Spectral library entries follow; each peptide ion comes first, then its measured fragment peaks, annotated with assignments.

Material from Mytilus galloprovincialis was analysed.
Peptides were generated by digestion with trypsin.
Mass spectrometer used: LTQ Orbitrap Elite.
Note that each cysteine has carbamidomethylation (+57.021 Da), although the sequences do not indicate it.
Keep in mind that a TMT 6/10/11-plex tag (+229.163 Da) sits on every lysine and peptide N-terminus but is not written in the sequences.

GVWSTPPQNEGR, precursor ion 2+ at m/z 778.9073
1) 1532.4084,27%
2) 1507.8091,25%
3) 1449.6909,27%
4) 1407.0232,25%
5) 1402.6814,43%
6) 1398.6669,69%
7) 1375.5083,22%
8) 1339.5662,25%
9) 1326.5496,23%
10) 1320.4336,26%
11) 1264.2714,26%
12) 1103.3898,21%
13) 1062.9517,28%
14) 1045.0425,29%
15) 1044.0603,21%
16) 1030.8162,28%
17) 1015.0464,20%
18) 985.4678,26% <y9>
19) 960.7551,19%
20) 913.9230,19%
21) 864.3217,21%
22) 829.8859,19%
23) 797.3890,45% <y7>
24) 760.8094,22%
25) 760.4164,32% <b5>
26) 726.2110,21%
27) 724.5217,18%
28) 659.3707,25% <b4>
29) 586.9753,17%
30) 572.3402,30% <b3>
31) 546.0521,16%
32) 542.9057,17%
33) 526.2899,19%
34) 495.6095,16%
35) 462.6704,16%
36) 407.2923,17%
37) 386.2591,29% <b2>
38) 382.6708,17%
39) 369.9179,14%
40) 369.2256,15%
41) 358.2654,33% <a2>
42) 318.4212,18%
43) 287.1915,37% <b1>
44) 268.8969,14%
45) 259.2736,87%
46) 259.2614,30%
47) 257.2550,66%
48) 255.2609,100%
49) 255.2478,39%
50) 253.2545,52%
51) 251.2476,84%
52) 249.3676,14%
53) 248.1797,26%
54) 230.1704,39% <tag ion>
55) 204.7159,13%
56) 201.1318,13%
57) 199.8313,13%
58) 183.2585,13%
59) 175.1190,27% <y1>
60) 174.7083,15%
61) 164.8892,13%
62) 159.0920,22% <immonium W>
63) 146.9361,13%
64) 139.9268,13%
Match confidence: confident, 98%

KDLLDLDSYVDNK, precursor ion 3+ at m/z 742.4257
1) 1483.8606,9%
2) 1330.7542,7%
3) 1329.7607,6%
4) 1328.7466,3%
5) 1326.7385,21%
6) 1325.7317,2%
7) 1271.7637,20% <b7>
8) 1182.6134,3% <y8>
9) 1141.6229,9%
10) 1117.6339,4%
11) 1114.6205,3%
12) 1069.5427,3% <y7>
13) 1043.6499,26% <b5>
14) 1028.5365,4%
15) 954.5060,6% <y6>
16) 913.5156,29%
17) 900.6309,2%
18) 889.5311,8%
19) 887.5261,5%
20) 885.5228,5%
21) 867.4778,6% <y5>
22) 815.5388,8% <b3>
23) 799.4754,15%
24) 704.4136,10% <y4>
25) 702.4547,23% <b2>
26) 685.3994,23%
27) 684.4471,3% <b2-H2O>
28) 605.3450,20% <y3>
29) 587.4280,2% <b1>
30) 571.3629,17%
31) 548.3370,5%
32) 545.3262,3%
33) 539.3381,3%
34) 490.3183,19% <y2>
35) 473.2911,3% <y2-NH3>
36) 456.3378,2%
37) 378.0901,3%
38) 376.2757,12% <y1>
39) 343.2542,7%
40) 315.2591,8%
41) 292.1287,3%
42) 259.2747,71%
43) 259.2620,11%
44) 257.2551,15%
45) 255.2484,24%
46) 253.2544,100%
47) 235.0858,3%
48) 230.1703,57% <tag ion>
49) 229.1186,4%
50) 223.1079,4%
51) 201.1233,4%
52) 197.1288,3%
53) 190.0648,2%
54) 188.1596,3%
55) 186.1534,3%
56) 183.1491,2%
57) 175.1191,8%
58) 173.1497,5%
59) 173.1287,3%
60) 169.1342,2%
61) 136.0757,26% <immonium Y>
62) 120.0806,15%
63) 110.0713,2%
64) 101.0709,3%
Match confidence: confident, 99%

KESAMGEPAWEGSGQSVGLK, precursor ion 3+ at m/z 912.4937
1) 1906.3407,12%
2) 1862.3861,9%
3) 1710.2195,11%
4) 1653.9915,11%
5) 1556.1890,8%
6) 1541.2656,8%
7) 1503.4104,9%
8) 1402.7605,7%
9) 1359.7305,24% <b9>
10) 1331.7361,22% <a9>
11) 1326.3066,8%
12) 1303.2527,7%
13) 1303.1140,8%
14) 1288.6960,8% <b8>
15) 1219.7605,8%
16) 1209.7798,8%
17) 1191.6461,45% <b7>
18) 1190.6495,14% <y10>
19) 1174.5938,7%
20) 1163.6445,58% <a7>
21) 1147.7997,7%
22) 1097.7206,6%
23) 1061.6105,20% <y9>
24) 1044.5913,10% <b6-H2O>
25) 1005.5778,17% <b5>
26) 996.1748,8%
27) 977.5862,14% <a5>
28) 970.0681,7%
29) 917.5570,13% <y7>
30) 915.2226,7%
31) 874.5394,18% <b4>
32) 851.0834,8%
33) 732.4785,39% <y5>
34) 645.4474,35% <y4>
35) 630.6152,8%
36) 593.1072,6%
37) 587.4269,7% <b1>
38) 583.6185,6%
39) 546.3817,83% <y3>
40) 489.3593,7% <y2>
41) 484.2166,6% <int(EPAW)>
42) 376.2757,34% <y1>
43) 324.1014,8%
44) 274.1208,25%
45) 270.1445,8%
46) 263.1387,7%
47) 259.2620,26%
48) 259.1224,13%
49) 255.2609,100%
50) 255.2492,21%
51) 253.2542,55%
52) 251.2471,84%
53) 246.1266,12%
54) 235.1076,12%
55) 230.1703,40% <tag ion>
56) 204.1341,8%
57) 195.0757,6%
58) 169.0969,15%
59) 159.0916,46% <immonium W>
60) 157.1335,13%
61) 141.1021,22%
62) 136.0755,28%
63) 133.0430,8%
64) 120.0807,7%
Match confidence: confident, 99%

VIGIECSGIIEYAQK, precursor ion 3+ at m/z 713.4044
1) 1711.4324,8%
2) 1597.5708,8%
3) 1570.4167,7%
4) 1445.2517,7%
5) 1278.7820,8%
6) 1158.6304,13% <b9>
7) 1137.8643,8%
8) 1130.6472,11% <a9>
9) 1124.4854,7%
10) 1121.6337,6%
11) 1045.5559,100% <b8>
12) 1027.5455,10% <b8-H2O>
13) 988.5333,11% <b7>
14) 902.3463,6%
15) 901.5124,6%
16) 867.4769,21% <y5>
17) 852.8462,6%
18) 830.3065,5%
19) 810.4885,10%
20) 805.4037,6%
21) 799.4762,15%
22) 741.4714,54% <b5>
23) 738.4318,25% <y4>
24) 670.4321,14%
25) 669.3309,5%
26) 616.3478,8%
27) 612.4283,51% <b4>
28) 584.4325,20% <a4>
29) 575.3721,36% <y3>
30) 560.5800,5%
31) 557.3483,18%
32) 518.3440,5%
33) 504.3344,29% <y2>
34) 500.8680,5%
35) 499.3450,43% <b3>
36) 467.9043,5%
37) 444.2658,11%
38) 442.3210,21% <b2>
39) 440.4819,5%
40) 400.5023,4%
41) 376.2756,39% <y1>
42) 345.1971,16%
43) 329.2374,18% <b1>
44) 301.2439,8% <a1>
45) 287.0817,7%
46) 259.2746,93%
47) 259.2623,24%
48) 257.2550,26%
49) 255.2612,75%
50) 255.2483,25%
51) 253.2543,57%
52) 251.2479,70%
53) 243.1340,7% <int(IE)>
54) 230.1703,57% <tag ion>
55) 190.3779,5%
56) 182.9695,5%
57) 181.0607,5%
58) 167.6476,5%
59) 143.1178,5%
60) 136.0756,42% <immonium Y>
61) 133.0429,14% <immonium C(cam)>
62) 120.0806,25%
63) 110.0712,16%
64) 102.0542,15% <immonium E>
Match confidence: confident, 99%

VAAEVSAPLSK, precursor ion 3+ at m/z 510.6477
1) 1470.8812,12%
2) 1455.3745,13%
3) 1432.3020,10%
4) 1375.9672,11%
5) 1367.7136,10%
6) 1363.8218,11%
7) 1340.1437,10%
8) 1230.5702,9%
9) 1207.0659,9%
10) 816.6039,9%
11) 786.4558,23% <b6>
12) 768.4456,34% <b6-H2O>
13) 755.9255,8%
14) 699.4238,25% <b5>
15) 684.1926,8%
16) 673.4426,63% <y4>
17) 600.3556,100% <b4>
18) 594.3075,22%
19) 594.0495,14%
20) 593.7955,35%
21) 593.5591,17%
22) 589.0261,7%
23) 576.3926,39% <y3>
24) 572.3616,12% <a4>
25) 563.9358,7%
26) 559.7460,6%
27) 556.2664,7%
28) 536.5153,10%
29) 529.0814,6%
30) 517.1195,6%
31) 513.7871,11%
32) 471.3121,37% <b3>
33) 464.3773,7%
34) 463.3071,64% <y2>
35) 461.2255,6%
36) 454.8043,6%
37) 400.2769,19% <b2>
38) 376.2769,16% <y1>
39) 364.6994,8%
40) 355.2830,6%
41) 345.7466,6%
42) 343.4112,6%
43) 329.2392,13% <b1>
44) 326.0408,7%
45) 321.2682,6%
46) 301.2443,13% <a1>
47) 282.1746,7%
48) 261.0558,7%
49) 259.2747,63%
50) 259.2627,19%
51) 257.2551,20%
52) 255.2612,28%
53) 255.2482,21%
54) 253.2544,36%
55) 251.2473,40%
56) 230.1705,50% <tag ion>
57) 205.4289,6%
58) 183.1493,22%
59) 173.1288,9%
60) 169.0973,13%
61) 143.1180,8%
62) 141.1023,11%
63) 120.0809,22%
64) 110.0710,27%
Match confidence: confident, 99%

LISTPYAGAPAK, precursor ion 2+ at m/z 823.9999
1) 1580.0415,15%
2) 1549.7891,16%
3) 1516.3088,13%
4) 1514.3167,15%
5) 1509.2379,11%
6) 1470.5356,16%
7) 1451.2820,13%
8) 1333.2107,13%
9) 1189.3745,10%
10) 1180.2446,14%
11) 1003.5799,18% <y8>
12) 956.5793,15%
13) 897.7200,10%
14) 861.0283,12%
15) 851.1443,10%
16) 835.1431,12%
17) 777.2247,9%
18) 736.6216,9%
19) 672.4250,28% <y5>
20) 644.4168,17% <b4>
21) 616.4207,15% <a4>
22) 574.9352,9%
23) 567.3552,8%
24) 544.3658,63% <y3>
25) 543.3707,22% <b3>
26) 542.4777,8%
27) 508.7983,7%
28) 470.6025,19%
29) 459.6700,8%
30) 456.3369,33% <b2>
31) 408.7166,7%
32) 400.5535,7%
33) 376.2767,22% <y1>
34) 355.5071,7%
35) 343.2539,47% <b1>
36) 318.2622,7%
37) 315.2602,38% <a1>
38) 297.3629,7%
39) 263.5452,7%
40) 262.0305,8%
41) 257.2685,13%
42) 257.2547,17%
43) 255.2613,87%
44) 255.2486,41%
45) 253.2545,76%
46) 251.2480,100%
47) 242.0395,8%
48) 233.6565,7%
49) 231.0647,7%
50) 230.1704,93% <tag ion>
51) 225.6426,7%
52) 203.9137,8%
53) 201.5882,7%
54) 188.1589,6%
55) 186.3445,6%
56) 173.1498,15%
57) 159.4731,6%
58) 147.6948,7%
59) 143.0350,6%
60) 123.9833,6%
61) 120.0810,10%
62) 113.6759,8%
63) 101.9889,8%
64) 100.6807,6%
Match confidence: confident, 99%